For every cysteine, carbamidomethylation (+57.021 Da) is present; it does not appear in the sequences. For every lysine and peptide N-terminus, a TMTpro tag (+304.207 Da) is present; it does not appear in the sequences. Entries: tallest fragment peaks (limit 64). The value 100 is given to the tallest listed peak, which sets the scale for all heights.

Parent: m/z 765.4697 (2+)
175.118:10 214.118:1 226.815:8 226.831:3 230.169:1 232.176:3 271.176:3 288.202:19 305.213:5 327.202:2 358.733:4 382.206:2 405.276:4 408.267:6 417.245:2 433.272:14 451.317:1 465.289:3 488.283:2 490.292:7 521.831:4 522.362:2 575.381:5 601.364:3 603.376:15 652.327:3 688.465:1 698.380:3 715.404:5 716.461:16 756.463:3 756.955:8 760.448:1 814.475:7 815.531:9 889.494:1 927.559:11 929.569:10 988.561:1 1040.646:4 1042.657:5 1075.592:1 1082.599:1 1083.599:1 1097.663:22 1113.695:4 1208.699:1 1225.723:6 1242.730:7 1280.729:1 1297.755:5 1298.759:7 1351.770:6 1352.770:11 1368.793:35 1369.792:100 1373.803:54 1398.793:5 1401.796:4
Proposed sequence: QGIIVNLAELR
ID confidence: confident
PTMs: only the fixed ones
Formula: C62[13C]7H121N17[15N]2O19
Bond coverage: 10 of 10
Neutral mass: 1528.925 Da
Annotated peaks: 175.118 -> y1, 214.118 -> VN internal, 271.176 -> y2-NH3, 288.202 -> y2, 305.213 -> intact tag, 327.202 -> IVN internal, 405.276 -> a1, 417.245 -> y3, 433.272 -> b1, 488.283 -> y4, 490.292 -> b2, 575.381 -> a3, 601.364 -> y5, 603.376 -> b3, 688.465 -> a4, 698.380 -> y6-NH3, 715.404 -> y6, 716.461 -> b4, 756.463 -> precursor-H2O 2+, 756.955 -> precursor-NH3 2+, 814.475 -> y7, 815.531 -> b5, 927.559 -> y8, 929.569 -> b6, 1040.646 -> y9, 1042.657 -> b7, 1097.663 -> y10, 1113.695 -> b8, 1242.730 -> b9

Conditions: The enzyme used for digestion was trypsin. Instrument used: Orbitrap Fusion Lumos.